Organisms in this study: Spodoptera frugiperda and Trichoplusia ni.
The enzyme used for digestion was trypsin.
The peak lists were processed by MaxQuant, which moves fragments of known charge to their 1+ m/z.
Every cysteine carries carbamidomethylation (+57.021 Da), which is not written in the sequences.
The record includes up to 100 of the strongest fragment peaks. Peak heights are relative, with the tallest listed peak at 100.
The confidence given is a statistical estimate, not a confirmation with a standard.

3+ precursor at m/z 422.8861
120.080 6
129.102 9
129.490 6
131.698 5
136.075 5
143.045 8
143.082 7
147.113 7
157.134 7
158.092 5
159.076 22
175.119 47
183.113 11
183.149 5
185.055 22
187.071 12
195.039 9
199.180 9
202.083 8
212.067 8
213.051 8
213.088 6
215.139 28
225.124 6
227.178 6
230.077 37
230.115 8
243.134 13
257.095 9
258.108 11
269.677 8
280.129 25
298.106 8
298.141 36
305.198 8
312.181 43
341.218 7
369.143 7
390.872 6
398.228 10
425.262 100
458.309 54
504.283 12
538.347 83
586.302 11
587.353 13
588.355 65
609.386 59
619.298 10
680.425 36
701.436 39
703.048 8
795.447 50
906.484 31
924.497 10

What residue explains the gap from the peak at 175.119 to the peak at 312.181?
The separation is 137.062, consistent with histidine (H) at residue mass 137.059.

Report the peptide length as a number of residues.
Peptide length = 11 residues.

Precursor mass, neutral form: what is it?
With 1.00728 as the proton mass, (m/z − 1.00728) × 3 = 1265.636 Da.

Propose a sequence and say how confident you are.
DNLEDAALLHR (99%)

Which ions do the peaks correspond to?
y1 175.119, y2 312.181, y3 425.262, y4 538.347, y4²⁺ 269.677, y5 609.386, y5²⁺ 305.198, y6 680.425, y7 795.447, y7²⁺ 398.228, y8 924.497, b2 230.077, y1-NH3 158.092, y8-H2O 906.484, b2-H2O 212.067, b2-NH3 213.051, a2 202.083, internal AA 143.082, internal DA-CO 159.076, internal DA 187.071, internal LL-CO 199.180, internal LE-CO 215.139, internal LE-H2O 225.124, internal LL 227.178, internal LE 243.134, internal DAA 258.108

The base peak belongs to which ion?
m/z 425.262 is assigned as y3, that is, the last 3 residues (LHR), charge 1+.